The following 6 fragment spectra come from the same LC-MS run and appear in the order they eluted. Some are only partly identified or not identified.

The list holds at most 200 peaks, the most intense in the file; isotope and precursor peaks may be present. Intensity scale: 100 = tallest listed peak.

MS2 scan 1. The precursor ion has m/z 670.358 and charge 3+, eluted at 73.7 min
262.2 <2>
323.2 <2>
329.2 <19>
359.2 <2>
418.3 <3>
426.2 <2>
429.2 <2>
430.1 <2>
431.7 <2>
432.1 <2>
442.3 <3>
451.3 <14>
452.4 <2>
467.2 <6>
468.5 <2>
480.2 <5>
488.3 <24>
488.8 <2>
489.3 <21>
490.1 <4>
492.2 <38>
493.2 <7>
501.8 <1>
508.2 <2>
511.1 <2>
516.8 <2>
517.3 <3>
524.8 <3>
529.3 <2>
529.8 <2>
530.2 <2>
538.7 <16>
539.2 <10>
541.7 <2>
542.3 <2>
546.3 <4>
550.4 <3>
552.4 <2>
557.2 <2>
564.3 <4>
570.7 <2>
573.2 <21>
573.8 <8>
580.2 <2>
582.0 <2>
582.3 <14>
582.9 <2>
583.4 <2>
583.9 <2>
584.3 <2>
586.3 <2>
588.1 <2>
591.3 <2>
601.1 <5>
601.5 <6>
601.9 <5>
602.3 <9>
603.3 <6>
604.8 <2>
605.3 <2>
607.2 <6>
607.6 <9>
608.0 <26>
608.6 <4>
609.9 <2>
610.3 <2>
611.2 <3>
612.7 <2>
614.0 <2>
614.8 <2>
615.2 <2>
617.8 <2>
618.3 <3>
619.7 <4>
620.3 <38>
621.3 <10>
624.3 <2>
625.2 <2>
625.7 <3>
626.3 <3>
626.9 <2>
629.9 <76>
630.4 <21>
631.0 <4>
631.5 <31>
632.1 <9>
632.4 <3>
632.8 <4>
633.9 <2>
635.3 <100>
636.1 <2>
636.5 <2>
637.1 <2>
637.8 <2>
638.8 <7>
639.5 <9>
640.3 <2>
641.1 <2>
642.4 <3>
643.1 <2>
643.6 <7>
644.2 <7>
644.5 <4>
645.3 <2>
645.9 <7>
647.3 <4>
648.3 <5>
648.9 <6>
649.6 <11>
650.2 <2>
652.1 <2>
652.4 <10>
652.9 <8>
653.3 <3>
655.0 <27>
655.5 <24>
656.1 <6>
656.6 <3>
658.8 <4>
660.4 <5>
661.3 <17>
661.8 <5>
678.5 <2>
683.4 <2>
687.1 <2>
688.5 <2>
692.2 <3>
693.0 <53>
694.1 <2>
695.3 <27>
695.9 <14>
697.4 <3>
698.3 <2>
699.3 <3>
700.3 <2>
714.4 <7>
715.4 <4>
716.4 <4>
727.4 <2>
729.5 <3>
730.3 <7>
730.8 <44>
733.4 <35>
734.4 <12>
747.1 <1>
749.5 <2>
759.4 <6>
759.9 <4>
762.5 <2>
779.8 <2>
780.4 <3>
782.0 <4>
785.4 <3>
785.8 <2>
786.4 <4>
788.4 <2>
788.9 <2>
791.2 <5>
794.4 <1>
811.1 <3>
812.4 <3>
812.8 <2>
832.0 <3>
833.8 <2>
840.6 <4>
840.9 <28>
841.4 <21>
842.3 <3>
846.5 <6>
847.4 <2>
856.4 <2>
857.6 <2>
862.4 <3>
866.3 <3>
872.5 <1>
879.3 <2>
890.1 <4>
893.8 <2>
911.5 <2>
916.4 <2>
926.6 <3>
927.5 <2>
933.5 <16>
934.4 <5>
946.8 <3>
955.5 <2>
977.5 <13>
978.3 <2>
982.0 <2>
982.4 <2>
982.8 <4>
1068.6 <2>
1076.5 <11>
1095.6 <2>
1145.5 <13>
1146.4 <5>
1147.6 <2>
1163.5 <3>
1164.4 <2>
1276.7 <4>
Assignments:
- 329.2: y3 +PGR
- 492.2: y4 +Y
- 620.3: y5 +Q
- 733.4: y6 +L
- 846.5: y7 +I
- 933.5: y8 +S
- 418.3: b1 +[TMTpro]-L
- 546.3: b2 +Q
- 660.4: b3 +N
- 862.4: b5 +DS
- 977.5: b6 +D
- 1076.5: b7 +V
- 538.7: b7²⁺
- 1163.5: b8 +S
- 582.3: b8²⁺
- 1276.7: b9 +I
- 695.3: b10²⁺ +L
- 840.9: b12²⁺ +QY
- 602.3: y5-H2O
- 642.4: b3-H2O
- 1145.5: b8-H2O
- 573.2: b8-H2O²⁺
- 629.9: b9-H2O²⁺
- 493.2: y4 isotope
- 621.3: y5 isotope
- 734.4: y6 isotope
- 847.4: y7 isotope
- 934.4: y8 isotope
- 978.3: b6 isotope
- 1146.4: b8-H2O isotope
- 1164.4: b8 isotope
First choice: [TMTpro]-LQNDSDVSILQYPGR, probability 0.99
Share of listed intensity explained: 33% | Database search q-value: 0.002 | From protein: Putative thioesterase (KY5_7339, A0A291QLE5) | Residues: 44-58 | Termini: one end was not made by the enzyme | Stretches of unproven order: D4-S5, P13-R15

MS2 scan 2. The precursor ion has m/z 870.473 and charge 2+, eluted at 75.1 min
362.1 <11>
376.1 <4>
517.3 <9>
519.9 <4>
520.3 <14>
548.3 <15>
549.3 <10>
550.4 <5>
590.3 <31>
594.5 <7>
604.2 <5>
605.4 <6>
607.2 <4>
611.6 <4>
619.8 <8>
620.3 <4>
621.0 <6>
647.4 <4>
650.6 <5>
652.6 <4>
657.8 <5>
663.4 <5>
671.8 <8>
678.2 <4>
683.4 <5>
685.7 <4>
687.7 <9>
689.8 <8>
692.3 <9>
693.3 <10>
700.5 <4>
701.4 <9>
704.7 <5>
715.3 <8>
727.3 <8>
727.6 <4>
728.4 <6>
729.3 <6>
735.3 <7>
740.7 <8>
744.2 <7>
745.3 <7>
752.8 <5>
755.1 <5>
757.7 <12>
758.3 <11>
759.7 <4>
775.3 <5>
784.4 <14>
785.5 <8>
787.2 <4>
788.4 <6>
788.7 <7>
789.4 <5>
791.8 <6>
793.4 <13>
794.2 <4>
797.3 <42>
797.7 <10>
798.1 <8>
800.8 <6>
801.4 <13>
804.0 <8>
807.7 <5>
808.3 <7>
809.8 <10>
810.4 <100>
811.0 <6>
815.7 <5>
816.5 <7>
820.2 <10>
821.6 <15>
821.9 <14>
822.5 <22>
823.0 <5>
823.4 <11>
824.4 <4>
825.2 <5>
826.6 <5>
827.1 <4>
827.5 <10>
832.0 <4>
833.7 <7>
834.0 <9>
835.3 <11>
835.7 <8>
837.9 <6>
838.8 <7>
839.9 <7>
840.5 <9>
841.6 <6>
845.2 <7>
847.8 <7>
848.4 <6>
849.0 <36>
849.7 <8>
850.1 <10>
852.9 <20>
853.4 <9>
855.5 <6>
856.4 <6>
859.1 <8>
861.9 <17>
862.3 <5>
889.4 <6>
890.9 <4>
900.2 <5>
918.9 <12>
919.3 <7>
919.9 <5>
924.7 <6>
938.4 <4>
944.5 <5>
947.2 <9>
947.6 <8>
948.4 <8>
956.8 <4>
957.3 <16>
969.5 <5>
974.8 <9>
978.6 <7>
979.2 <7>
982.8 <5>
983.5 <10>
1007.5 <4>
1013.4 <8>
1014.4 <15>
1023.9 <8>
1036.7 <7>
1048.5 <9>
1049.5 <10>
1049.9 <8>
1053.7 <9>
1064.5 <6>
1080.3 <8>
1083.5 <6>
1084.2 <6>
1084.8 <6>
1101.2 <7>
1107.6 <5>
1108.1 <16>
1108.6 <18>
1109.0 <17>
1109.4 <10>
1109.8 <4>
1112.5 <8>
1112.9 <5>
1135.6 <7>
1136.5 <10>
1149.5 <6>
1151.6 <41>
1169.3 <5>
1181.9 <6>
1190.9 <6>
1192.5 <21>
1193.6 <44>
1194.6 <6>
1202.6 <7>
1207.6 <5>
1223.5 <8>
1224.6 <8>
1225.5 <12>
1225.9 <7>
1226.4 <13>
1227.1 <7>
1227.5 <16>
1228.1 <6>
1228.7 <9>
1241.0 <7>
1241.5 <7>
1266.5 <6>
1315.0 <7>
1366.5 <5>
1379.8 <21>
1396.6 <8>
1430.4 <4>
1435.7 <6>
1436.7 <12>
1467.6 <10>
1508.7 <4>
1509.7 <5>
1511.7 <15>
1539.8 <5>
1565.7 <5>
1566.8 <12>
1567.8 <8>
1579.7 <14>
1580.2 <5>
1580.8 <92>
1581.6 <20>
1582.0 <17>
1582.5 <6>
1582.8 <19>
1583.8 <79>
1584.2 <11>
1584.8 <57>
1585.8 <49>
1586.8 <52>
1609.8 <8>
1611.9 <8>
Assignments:
- 517.3: y5
- 727.3: y7 +PI
- 784.4: y8 +G
- 947.6: y9 +Y
- 1048.5: y10 +T
- 1135.6: y11 +S
- 1192.5: y12 +G
- 362.1: b1 +[TMTpro]-G
- 548.3: b2 +W
- 605.4: b3 +G
- 692.3: b4 +S
- 793.4: b5 +T
- 1013.4: b7 +YG
- 938.4: b6-H2O
- 520.3: a2
- 785.5: y8 isotope
- 794.2: b5 isotope
First choice: [TMTpro]-GWGSTYGPITAAVR, probability 0.60

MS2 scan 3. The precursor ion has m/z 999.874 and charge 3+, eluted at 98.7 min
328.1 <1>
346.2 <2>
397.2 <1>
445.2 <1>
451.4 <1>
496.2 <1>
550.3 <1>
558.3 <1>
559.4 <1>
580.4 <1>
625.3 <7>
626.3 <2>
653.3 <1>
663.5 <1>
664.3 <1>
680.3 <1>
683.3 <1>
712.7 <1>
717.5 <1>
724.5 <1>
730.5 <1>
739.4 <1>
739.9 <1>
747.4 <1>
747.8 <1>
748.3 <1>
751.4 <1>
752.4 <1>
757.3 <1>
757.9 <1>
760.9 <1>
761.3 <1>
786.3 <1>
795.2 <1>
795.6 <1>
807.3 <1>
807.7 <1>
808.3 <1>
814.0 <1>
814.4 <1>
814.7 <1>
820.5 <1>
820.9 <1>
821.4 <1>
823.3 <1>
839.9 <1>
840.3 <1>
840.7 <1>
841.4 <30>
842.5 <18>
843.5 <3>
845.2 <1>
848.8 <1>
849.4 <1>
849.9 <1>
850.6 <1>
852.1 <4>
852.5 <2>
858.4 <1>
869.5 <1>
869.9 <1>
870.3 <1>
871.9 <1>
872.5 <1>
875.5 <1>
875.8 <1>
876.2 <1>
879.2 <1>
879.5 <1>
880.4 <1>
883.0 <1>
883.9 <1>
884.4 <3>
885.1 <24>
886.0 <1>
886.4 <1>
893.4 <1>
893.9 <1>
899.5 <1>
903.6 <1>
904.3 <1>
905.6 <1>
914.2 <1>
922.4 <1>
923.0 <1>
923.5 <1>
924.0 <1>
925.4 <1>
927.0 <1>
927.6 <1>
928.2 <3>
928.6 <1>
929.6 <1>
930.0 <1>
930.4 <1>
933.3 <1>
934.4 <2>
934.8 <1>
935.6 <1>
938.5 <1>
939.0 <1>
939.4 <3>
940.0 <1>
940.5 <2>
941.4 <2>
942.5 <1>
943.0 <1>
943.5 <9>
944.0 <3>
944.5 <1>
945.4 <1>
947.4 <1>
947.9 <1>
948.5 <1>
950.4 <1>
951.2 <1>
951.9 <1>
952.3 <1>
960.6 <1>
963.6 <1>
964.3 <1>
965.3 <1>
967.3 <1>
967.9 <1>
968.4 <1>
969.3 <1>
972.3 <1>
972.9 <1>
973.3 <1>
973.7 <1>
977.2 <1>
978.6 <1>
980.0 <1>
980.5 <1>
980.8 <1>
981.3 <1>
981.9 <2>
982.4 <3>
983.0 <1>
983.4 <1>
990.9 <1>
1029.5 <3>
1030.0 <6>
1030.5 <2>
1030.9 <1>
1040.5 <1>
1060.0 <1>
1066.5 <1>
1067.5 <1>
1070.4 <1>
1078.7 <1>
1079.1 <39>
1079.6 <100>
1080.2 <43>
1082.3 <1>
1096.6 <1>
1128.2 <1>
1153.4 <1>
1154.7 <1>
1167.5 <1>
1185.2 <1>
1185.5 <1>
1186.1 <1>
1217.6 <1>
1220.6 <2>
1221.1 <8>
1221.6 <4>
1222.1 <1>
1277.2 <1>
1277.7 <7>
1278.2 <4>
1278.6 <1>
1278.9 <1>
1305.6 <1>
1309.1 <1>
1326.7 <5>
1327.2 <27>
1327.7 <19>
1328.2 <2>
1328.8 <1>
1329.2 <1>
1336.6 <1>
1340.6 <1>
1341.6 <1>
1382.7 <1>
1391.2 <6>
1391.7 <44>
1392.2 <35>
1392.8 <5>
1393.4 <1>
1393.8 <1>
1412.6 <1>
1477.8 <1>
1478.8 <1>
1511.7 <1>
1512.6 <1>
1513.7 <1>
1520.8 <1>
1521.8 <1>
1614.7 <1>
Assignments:
- 346.2: y3 +EPT
- 841.4: y8
- 1030.0: b17²⁺
- 1079.6: b18²⁺ +V
- 1221.1: b21²⁺ +PDA
- 1277.7: b22²⁺ +L
- 1327.2: b23²⁺ +V
- 1391.7: b24²⁺ +E
- 943.5: y19-NH3²⁺
- 842.5: y8 isotope
First choice: [TMTpro]-FTVVESEGPGGLPLRDVVPDALVEPT, probability 0.90
Share of listed intensity explained: 43% | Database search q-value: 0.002 | From protein: Aminopeptidase N (KY5_1178, A0A291Q3X4) | Residues: 245-270 | Termini: one end was not made by the enzyme | Stretches of unproven order: F1-V17, P19-A21, P25-T26

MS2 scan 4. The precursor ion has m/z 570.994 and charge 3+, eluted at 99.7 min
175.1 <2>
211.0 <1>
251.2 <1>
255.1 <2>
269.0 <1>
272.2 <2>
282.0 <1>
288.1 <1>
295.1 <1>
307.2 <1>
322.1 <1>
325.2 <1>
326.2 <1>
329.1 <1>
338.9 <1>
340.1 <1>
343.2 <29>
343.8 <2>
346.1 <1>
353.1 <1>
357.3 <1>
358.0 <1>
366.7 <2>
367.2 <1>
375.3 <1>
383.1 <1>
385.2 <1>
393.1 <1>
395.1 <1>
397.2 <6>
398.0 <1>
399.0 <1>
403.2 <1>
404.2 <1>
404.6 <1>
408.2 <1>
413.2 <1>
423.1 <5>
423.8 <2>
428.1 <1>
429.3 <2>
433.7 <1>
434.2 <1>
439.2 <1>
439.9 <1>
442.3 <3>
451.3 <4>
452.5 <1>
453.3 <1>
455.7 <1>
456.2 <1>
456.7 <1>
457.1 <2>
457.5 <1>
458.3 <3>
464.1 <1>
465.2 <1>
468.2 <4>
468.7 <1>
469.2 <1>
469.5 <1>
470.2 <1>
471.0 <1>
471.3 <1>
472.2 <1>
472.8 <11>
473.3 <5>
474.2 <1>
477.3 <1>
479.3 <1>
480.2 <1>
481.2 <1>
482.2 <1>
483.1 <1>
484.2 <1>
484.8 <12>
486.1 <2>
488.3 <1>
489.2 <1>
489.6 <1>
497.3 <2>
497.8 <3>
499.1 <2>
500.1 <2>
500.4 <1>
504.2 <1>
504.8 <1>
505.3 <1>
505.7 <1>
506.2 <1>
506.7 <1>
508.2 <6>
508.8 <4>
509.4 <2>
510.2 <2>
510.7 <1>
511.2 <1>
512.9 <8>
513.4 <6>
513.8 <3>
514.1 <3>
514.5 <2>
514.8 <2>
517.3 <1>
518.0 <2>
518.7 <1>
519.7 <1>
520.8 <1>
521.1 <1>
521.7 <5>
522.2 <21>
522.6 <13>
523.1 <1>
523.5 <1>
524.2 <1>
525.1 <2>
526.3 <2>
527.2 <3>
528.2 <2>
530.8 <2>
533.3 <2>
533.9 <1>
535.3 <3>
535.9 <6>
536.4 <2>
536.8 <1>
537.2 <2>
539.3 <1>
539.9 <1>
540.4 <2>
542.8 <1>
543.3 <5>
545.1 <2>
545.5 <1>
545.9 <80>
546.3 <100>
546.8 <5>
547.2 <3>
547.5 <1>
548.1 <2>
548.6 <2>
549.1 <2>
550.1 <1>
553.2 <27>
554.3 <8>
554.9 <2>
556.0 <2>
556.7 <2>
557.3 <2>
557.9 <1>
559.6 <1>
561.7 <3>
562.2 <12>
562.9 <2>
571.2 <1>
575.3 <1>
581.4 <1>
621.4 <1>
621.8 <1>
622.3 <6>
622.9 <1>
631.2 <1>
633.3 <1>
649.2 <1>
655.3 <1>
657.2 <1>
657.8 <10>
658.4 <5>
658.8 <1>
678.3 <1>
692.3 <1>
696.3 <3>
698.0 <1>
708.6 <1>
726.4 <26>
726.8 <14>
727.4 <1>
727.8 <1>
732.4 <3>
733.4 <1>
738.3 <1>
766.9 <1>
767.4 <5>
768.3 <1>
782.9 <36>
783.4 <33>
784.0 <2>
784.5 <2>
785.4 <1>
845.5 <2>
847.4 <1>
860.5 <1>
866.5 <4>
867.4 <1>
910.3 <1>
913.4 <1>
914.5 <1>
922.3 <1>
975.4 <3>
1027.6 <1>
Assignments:
- 397.2: y4
- 468.2: y5 +A
- 696.3: y7 +DI
- 767.4: y8 +A
- 866.5: y9 +V
- 562.2: b3 +[TMTpro]-EAG
- 732.4: b5 +AV
- 472.8: b7²⁺ +LV
- 622.3: b10²⁺ +ADI
- 657.8: b11²⁺ +A
- 726.4: b12²⁺ +H
- 782.9: b13²⁺ +I
- 398.0: y4 isotope
- 733.4: b5 isotope
- 768.3: y8 isotope
- 867.4: y9 isotope
First choice: [TMTpro]-EAGAVLVADIAHIAG, probability 0.90
Share of listed intensity explained: 18% | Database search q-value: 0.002 | From protein: Serine hydroxymethyltransferase (glyA, A0A291QEP3) | Residues: 203-217 | Termini: one end was not made by the enzyme | Stretches of unproven order: E1-G3, A4-V5, D9-I10, A14-G15

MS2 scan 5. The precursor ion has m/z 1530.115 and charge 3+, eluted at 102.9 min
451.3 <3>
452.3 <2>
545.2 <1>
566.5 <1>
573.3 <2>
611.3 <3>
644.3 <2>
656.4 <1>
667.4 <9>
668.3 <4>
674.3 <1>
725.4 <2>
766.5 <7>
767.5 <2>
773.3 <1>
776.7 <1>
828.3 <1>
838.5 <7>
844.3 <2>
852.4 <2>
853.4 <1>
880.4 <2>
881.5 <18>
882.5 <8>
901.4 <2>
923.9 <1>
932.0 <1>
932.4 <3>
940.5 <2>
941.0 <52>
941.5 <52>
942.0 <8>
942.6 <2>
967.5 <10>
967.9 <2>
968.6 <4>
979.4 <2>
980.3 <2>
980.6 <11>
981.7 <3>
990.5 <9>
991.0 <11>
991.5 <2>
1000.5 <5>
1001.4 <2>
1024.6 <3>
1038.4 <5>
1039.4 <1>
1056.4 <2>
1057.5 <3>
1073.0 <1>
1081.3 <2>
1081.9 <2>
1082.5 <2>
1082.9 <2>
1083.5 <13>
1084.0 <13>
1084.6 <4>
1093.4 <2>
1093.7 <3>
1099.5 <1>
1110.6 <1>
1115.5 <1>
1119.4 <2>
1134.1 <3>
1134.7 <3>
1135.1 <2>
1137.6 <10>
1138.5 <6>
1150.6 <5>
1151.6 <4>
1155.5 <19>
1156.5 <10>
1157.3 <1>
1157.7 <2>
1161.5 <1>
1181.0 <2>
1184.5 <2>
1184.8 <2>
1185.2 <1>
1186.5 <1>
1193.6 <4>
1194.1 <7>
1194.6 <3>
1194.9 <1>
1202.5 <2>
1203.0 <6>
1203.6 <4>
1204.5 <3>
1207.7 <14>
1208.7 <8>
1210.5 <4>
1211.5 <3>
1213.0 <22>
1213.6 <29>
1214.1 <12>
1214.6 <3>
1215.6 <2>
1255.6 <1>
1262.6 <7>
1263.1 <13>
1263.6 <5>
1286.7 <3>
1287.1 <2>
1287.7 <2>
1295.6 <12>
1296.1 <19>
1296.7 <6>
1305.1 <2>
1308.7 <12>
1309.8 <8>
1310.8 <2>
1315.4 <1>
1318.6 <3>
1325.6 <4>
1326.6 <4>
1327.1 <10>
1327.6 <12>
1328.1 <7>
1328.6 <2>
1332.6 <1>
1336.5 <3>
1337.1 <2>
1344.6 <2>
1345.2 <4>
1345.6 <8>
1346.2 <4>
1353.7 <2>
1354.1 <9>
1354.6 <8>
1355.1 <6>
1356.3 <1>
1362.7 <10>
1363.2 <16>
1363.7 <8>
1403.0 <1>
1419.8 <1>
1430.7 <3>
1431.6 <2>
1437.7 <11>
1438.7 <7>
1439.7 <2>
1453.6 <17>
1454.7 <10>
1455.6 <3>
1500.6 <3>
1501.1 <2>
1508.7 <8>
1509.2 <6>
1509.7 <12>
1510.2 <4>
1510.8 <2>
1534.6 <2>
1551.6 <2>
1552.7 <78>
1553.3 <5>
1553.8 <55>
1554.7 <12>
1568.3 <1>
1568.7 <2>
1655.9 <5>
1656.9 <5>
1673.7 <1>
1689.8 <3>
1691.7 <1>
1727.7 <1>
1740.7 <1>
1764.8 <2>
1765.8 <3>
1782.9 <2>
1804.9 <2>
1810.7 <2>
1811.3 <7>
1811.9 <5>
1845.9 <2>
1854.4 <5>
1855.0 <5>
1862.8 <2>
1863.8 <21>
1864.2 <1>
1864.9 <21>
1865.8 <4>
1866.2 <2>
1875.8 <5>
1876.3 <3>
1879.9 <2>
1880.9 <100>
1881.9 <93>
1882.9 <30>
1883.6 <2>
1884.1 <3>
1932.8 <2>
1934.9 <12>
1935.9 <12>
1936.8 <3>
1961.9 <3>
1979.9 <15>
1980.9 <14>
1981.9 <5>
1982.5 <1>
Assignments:
- 451.3: y1 +K[TMTpro]
- 667.4: y3 +TD
- 766.5: y4 +V
- 881.5: y5 +D
- 980.6: y6 +V
- 1093.7: y7 +L
- 1150.6: y8 +G
- 1207.7: y9 +G
- 1308.7: y10 +T
- 1437.7: y11 +E
- 1508.7: y12 +A
- 1655.9: y13 +F
- 1880.9: y15 +PQ
- 941.0: y15²⁺
- 1979.9: y16 +V
- 991.0: y16²⁺
- 1083.5: y17²⁺ +W
- 1213.6: y20²⁺ +GTT
- 1263.1: y21²⁺ +V
- 1327.6: y22²⁺ +E
- 1363.2: y23²⁺ +A
- 725.4: b4
- 838.5: b5 +I
- 967.5: b6 +E
- 1024.6: b7 +G
- 1210.5: b9 +GE
- 1325.6: b10 +D
- 1453.6: b11 +Q
- 1552.7: b12 +V
- 1764.8: b14 +PD
- 1863.8: b15 +V
- 1934.9: b16 +A
- 1354.1: b23²⁺
- 1845.9: b15-H2O
- 1295.6: b22-H2O²⁺
- 1509.7: y26-NH3²⁺ or y26-H2O²⁺
- 668.3: y3 isotope
- 767.5: y4 isotope
- 882.5: y5 isotope
- 981.7: y6 isotope
- 1151.6: y8 isotope
- 1208.7: y9 isotope
- 1309.8: y10 isotope
- 1438.7: y11 isotope
- 1454.7: b11 isotope
- 1656.9: y13 isotope
- 1881.9: y15 isotope
- 1935.9: b16 isotope
- 1980.9: y16 isotope
First choice: [TMTpro]-FTTAIEGGEDQVPDVAEVGTTWVPQFAETGGLVDVTDK[TMTpro] with an M+1 precursor, probability 0.55 or [TMTpro]-FTTAIEGGEDQ[Deamidated]VPDVAEVGTTWVPQFAETGGLVDVTDK[TMTpro], probability 0.30 or [TMTpro]-FTTAIEGGEDQVPDVAEVGTTWVPQ[Deamidated]FAETGGLVDVTDK[TMTpro], probability 0.15
Deamidation and a 13C precursor both add about 1 Da.
From protein: Sugar ABC transporter, sugar-binding protein (KY5_1999c, A0A291Q6B2) | Residues: 86-123

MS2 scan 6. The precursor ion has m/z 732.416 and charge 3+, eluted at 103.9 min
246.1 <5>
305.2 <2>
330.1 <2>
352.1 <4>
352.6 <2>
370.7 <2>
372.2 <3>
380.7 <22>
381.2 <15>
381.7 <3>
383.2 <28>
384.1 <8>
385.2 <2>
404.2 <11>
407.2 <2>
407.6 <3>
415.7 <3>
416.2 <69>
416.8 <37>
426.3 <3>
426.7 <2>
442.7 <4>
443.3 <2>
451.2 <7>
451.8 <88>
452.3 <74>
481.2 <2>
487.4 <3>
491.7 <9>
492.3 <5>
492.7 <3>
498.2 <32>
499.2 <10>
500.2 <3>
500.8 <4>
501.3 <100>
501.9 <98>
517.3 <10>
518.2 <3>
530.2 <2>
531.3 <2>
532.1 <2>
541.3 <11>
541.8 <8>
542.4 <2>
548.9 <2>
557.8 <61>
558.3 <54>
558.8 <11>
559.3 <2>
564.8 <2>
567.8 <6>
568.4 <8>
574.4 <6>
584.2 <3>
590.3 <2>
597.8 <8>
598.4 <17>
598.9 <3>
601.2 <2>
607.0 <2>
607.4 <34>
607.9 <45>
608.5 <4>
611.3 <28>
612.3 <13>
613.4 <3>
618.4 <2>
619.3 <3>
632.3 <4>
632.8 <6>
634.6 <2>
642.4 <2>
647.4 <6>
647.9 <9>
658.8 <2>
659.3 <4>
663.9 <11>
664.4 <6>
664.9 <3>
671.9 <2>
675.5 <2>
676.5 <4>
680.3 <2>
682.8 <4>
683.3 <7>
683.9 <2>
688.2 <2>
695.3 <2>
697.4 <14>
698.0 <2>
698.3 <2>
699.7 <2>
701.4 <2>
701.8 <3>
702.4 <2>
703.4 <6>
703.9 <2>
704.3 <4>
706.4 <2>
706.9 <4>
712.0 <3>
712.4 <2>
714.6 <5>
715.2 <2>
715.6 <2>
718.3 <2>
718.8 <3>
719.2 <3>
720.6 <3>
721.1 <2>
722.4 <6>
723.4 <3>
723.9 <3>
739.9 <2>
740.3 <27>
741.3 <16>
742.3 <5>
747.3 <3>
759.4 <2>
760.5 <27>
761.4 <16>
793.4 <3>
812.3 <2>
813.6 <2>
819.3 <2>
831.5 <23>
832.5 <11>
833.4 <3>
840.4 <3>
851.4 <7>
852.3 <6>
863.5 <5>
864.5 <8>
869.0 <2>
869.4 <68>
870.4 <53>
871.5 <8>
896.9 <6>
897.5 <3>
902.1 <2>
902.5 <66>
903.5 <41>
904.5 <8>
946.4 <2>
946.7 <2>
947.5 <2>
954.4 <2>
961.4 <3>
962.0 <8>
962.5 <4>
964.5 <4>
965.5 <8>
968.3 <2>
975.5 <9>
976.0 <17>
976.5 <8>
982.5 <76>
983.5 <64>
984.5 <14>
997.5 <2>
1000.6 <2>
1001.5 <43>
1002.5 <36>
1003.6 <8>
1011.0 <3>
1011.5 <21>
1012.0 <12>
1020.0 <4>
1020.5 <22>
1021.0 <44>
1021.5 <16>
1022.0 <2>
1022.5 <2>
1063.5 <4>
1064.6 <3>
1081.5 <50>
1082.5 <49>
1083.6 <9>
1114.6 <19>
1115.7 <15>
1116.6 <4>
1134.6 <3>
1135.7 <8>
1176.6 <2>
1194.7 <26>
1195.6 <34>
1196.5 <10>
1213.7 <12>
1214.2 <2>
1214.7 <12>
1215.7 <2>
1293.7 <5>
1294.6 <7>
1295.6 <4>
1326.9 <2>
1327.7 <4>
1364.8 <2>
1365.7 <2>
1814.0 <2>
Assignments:
- 246.1: y2 +AR
- 383.2: y3 +H
- 498.2: y4 +D
- 611.3: y5 +L
- 740.3: y6 +E
- 869.4: y7 +E
- 982.5: y8 +L
- 491.7: y8²⁺
- 1081.5: y9 +V
- 541.3: y9²⁺
- 1194.7: y10 +L
- 597.8: y10²⁺
- 1293.7: y11 +V
- 647.9: y11²⁺
- 682.8: y12²⁺ +A
- 404.2: b1 +[TMTpro]-V
- 517.3: b2 +L
- 574.4: b3 +G
- 703.4: b4 +E
- 760.5: b5 +G
- 380.7: b5²⁺
- 831.5: b6 +A
- 416.2: b6²⁺
- 902.5: b7 +A
- 451.8: b7²⁺
- 1001.5: b8 +V
- 501.3: b8²⁺
- 1114.6: b9 +L
- 557.8: b9²⁺
- 1213.7: b10 +V
- 607.4: b10²⁺
- 1326.9: b11 +L
- 663.9: b11²⁺
- 976.0: b16²⁺
- 1011.5: b17²⁺ +A
- 481.2: y4-NH3
- 851.4: y7-H2O
- 964.5: y8-H2O
- 965.5: y8-NH3
- 384.1: y3 isotope
- 499.2: y4 isotope
- 518.2: b2 isotope
- 612.3: y5 isotope
- 741.3: y6 isotope
- 761.4: b5 isotope
- 832.5: b6 isotope
- 903.5: b7 isotope
- 1115.7: b9 isotope
First choice: [TMTpro]-VLGEGAAVLVLEELDHAR, probability 0.99
Share of listed intensity explained: 50% | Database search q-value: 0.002 | From protein: Polyketide beta-ketoacyl synthase (KY5_6669c, A0A291QJI6) | Residues: 236-253 | Termini: one end was not made by the enzyme | Stretches of unproven order: none

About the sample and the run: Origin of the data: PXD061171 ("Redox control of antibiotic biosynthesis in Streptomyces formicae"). Taxon: Streptomyces formicae. Sample conditions: material: whole-cell biomass; medium: SFM agar; time: 5 days growth. Protease for the digest: trypsin. MS2 spectra: CID, acquired on Orbitrap Eclipse. Fragment masses are of low resolution, good to about 0.5 m/z.